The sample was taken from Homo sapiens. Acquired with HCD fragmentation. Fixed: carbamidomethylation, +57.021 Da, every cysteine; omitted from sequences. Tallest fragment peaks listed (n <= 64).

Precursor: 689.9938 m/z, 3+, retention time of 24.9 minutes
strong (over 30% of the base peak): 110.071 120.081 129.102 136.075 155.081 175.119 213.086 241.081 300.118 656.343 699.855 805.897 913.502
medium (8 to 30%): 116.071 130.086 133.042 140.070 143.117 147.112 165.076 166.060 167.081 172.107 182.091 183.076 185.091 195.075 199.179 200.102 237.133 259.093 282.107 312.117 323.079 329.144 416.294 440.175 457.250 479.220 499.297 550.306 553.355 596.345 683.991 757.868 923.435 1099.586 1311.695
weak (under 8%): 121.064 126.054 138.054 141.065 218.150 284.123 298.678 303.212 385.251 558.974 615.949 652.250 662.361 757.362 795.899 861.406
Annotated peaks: 110.071 is Imm-H | 167.081 is int. SP-H2O | 172.107 is a2 | 175.119 is y1 | 182.091 is b2-H2O | 183.076 is b2-NH3 | 185.091 is int. SP | 200.102 is b2 | 213.086 is int. PD | 241.081 is int. EE-H2O | 259.093 is int. EE | 282.107 is int. PDS-H2O | 300.118 is int. PDS | 303.212 is y2 | 312.117 is b3-NH3 | 329.144 is b3 | 416.294 is y3 | 440.175 is b4-H2O | 457.250 is y7^2 | 550.306 is y9^2 | 553.355 is y4 | 652.250 is b6-H2O | 656.343 is y11^2 | 683.991 is p-H2O^3 | 699.855 is y12^2 | 757.362 is y13^2 | 757.868 is y13^2 iso1 | 805.897 is y14^2 | 861.406 is y15-H2O^2 | 913.502 is y7 | 1099.586 is y9 | 1311.695 is y11
Proposed sequence: QAEEPDSPDSVSSWHLKR, probability 99%
Mods: none
Formula: C88H134N26O32
Calculated monoisotopic mass: 2066.9657 Da
Precursor mass error: -3.0 ppm
Intensity explained: 60%
Residues the ladder does not order: Q1-A2, P8-D9, S10-V11, S12-W14